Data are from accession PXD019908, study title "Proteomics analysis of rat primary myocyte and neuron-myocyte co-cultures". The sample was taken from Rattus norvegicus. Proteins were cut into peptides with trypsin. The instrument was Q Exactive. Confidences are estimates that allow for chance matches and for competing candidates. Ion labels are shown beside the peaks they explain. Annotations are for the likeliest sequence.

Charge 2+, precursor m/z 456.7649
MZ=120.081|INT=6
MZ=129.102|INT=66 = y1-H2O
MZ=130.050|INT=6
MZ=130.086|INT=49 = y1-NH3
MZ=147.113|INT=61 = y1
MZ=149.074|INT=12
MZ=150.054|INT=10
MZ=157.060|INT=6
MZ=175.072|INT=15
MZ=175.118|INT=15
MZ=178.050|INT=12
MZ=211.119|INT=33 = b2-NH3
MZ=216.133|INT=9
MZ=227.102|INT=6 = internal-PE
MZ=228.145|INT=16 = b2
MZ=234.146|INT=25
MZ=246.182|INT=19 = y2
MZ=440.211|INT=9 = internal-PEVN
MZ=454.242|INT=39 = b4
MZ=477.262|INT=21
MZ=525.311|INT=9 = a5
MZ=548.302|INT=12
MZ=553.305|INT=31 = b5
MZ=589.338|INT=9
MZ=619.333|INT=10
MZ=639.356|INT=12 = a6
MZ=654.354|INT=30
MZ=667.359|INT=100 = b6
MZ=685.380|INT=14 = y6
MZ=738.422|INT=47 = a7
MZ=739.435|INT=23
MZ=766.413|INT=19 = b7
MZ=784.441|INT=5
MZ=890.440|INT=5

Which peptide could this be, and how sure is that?
ARPEVNVK (near certain, 99%)

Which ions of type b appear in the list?
b2, b4, b5, b6 and b7.